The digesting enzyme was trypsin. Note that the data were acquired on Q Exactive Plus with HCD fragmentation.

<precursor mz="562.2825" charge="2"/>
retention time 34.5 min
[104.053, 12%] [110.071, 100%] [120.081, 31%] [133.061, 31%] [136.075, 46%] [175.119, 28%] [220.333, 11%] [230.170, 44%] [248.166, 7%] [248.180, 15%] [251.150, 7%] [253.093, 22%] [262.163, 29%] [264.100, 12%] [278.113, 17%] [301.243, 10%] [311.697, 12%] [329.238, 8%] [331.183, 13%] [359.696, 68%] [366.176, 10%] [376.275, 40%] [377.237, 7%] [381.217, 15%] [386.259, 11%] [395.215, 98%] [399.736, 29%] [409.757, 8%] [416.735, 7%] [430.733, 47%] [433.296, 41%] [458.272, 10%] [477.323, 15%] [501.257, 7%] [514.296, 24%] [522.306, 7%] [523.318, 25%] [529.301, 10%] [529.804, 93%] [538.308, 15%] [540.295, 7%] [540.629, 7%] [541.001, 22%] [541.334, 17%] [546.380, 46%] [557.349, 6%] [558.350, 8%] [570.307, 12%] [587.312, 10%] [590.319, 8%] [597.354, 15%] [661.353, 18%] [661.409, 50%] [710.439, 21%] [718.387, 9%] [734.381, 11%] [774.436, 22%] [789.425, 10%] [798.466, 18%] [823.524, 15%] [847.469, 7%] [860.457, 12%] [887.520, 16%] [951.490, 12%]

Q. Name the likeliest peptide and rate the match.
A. [+229.1629]-FHFGAAMN (0.99)

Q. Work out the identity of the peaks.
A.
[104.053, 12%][Imm-M] [110.071, 100%][Imm-H] [120.081, 31%][Imm-F] [133.061, 31%][y_1] [136.075, 46%][none] [175.119, 28%][none] [220.333, 11%][none] [230.170, 44%][intact tag] [248.166, 7%][none] [248.180, 15%][none] [251.150, 7%][none] [253.093, 22%][none] [262.163, 29%][none] [264.100, 12%][y_2] [278.113, 17%][none] [301.243, 10%][none] [311.697, 12%][none] [329.238, 8%][none] [331.183, 13%][none] [359.696, 68%][b_4++] [366.176, 10%][none] [376.275, 40%][none] [377.237, 7%][b_1] [381.217, 15%][none] [386.259, 11%][none] [395.215, 98%][b_5++] [399.736, 29%][none] [409.757, 8%][none] [416.735, 7%][none] [430.733, 47%][b_6++] [433.296, 41%][none] [458.272, 10%][none] [477.323, 15%][none] [501.257, 7%][none] [514.296, 24%][b_2] [522.306, 7%][none] [523.318, 25%][none] [529.301, 10%][none] [529.804, 93%][none] [538.308, 15%][none] [540.295, 7%][none] [540.629, 7%][none] [541.001, 22%][none] [541.334, 17%][none] [546.380, 46%][none] [557.349, 6%][none] [558.350, 8%][none] [570.307, 12%][none] [587.312, 10%][none] [590.319, 8%][none] [597.354, 15%][none] [661.353, 18%][none] [661.409, 50%][none] [710.439, 21%][none] [718.387, 9%][b_4] [734.381, 11%][none] [774.436, 22%][none] [789.425, 10%][b_5] [798.466, 18%][none] [823.524, 15%][none] [847.469, 7%][none] [860.457, 12%][b_6] [887.520, 16%][none] [951.490, 12%][none]

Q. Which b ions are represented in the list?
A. b1, b2, b4, b5 and b6.